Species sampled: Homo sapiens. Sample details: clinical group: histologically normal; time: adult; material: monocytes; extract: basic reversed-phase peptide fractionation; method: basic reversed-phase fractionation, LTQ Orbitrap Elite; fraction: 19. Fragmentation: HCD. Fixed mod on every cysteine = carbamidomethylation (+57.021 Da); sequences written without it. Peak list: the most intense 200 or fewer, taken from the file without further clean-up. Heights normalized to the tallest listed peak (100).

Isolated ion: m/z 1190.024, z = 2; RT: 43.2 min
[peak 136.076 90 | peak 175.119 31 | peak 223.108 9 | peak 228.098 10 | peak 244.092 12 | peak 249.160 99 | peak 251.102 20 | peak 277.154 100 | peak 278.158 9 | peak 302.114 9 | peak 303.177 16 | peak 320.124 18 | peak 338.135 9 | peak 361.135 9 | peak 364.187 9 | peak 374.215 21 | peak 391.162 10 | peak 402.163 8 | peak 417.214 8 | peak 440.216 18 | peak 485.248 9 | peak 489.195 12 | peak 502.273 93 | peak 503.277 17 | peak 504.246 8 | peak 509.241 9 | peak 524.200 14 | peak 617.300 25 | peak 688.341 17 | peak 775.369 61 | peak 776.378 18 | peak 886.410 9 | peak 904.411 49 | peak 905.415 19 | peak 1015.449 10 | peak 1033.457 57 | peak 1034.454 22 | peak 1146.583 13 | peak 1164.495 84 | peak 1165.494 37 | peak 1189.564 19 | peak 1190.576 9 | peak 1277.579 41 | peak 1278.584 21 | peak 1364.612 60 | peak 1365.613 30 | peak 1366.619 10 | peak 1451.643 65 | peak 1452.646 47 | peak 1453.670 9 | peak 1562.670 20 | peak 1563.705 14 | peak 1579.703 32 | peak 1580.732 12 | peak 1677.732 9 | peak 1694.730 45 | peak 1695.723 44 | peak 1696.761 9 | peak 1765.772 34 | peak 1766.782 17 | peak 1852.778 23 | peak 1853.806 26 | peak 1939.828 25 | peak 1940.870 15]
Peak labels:
175.12 y1 +R
303.18 y2 +Q
374.22 y3 +A
502.27 y4 +Q
617.30 y5 +D
688.34 y6 +A
775.37 y7 +S
904.41 y8 +E
1033.46 y9 +E
1164.50 y10 +M
1277.58 y11 +L
1364.61 y12 +S
1451.64 y13 +S
1579.70 y14 +Q
1694.73 y15 +D
1765.77 y16 +A
1939.83 y18 +SS
277.15 b2 +YL
440.22 b3 +Y
485.25 y4-NH3
886.41 y8-H2O
1562.67 y14-NH3
509.24 b4-H2O
249.16 a2
223.11 int YS-CO
244.09 int DQ
251.10 int YS
320.12 int YSS-H2O
338.14 int YSS
361.14 int SSAD
364.19 int LYS
402.16 int SADQ
136.08 immonium Y
278.16 b2 iso1
503.28 y4 iso1
776.38 y7 iso1
905.42 y8 iso1
1034.45 y9 iso1
1165.49 y10 iso1
1278.58 y11 iso1
1365.61 y12 iso1
1366.62 y12 iso2
1452.65 y13 iso1
1695.72 y15 iso1
1766.78 y16 iso1
Best hit: YLYSSADQSSLMEESADQAQR - 99%
Modified residues: none
Chemical formula: C98H151N27O40S
Share of listed intensity explained: 86%
Bonds covered: 18 of 20
Measured neutral mass: 2378.033 Da